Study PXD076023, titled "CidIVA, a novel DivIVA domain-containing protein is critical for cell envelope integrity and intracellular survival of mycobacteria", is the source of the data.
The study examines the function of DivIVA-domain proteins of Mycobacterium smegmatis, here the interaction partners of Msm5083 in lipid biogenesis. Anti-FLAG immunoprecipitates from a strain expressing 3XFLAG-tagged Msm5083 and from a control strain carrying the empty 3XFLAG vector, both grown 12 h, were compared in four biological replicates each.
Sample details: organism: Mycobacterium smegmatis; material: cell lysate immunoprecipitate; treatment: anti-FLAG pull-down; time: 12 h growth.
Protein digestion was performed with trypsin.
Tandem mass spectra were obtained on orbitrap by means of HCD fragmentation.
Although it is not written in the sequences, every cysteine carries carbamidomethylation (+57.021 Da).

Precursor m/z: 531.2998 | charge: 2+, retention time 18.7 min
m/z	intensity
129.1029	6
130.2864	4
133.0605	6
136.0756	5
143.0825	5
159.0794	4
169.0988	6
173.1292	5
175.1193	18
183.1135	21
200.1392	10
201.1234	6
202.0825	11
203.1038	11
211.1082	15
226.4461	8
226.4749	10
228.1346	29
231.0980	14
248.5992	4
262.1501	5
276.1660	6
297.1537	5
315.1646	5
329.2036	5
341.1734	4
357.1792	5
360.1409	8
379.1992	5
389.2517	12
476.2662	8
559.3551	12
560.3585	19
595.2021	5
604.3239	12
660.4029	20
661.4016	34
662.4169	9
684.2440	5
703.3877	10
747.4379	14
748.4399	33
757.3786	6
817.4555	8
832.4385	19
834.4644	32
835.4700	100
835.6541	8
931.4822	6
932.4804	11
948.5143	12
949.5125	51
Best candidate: INSSTGIITR - 0.99
Molecular formula: C44H80N14O16
Theoretical neutral mass: 1060.5877 Da
Precursor mass error: -2.5 ppm
Explained intensity: 28%
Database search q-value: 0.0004
Observed mass: 1060.585 Da
Residues the ladder does not order: G6-I7
Fragment ions: [(175.1193, "y_1"), (200.1392, "a_2"), (211.1082, "b_2-NH3"), (228.1346, "b_2"), (276.1660, "y_2"), (297.1537, "b_3-H2O"), (315.1646, "b_3"), (389.2517, "y_3"), (559.3551, "y_5"), (660.4029, "y_6"), (747.4379, "y_7"), (834.4644, "y_8"), (931.4822, "y_9-NH3"), (948.5143, "y_9")]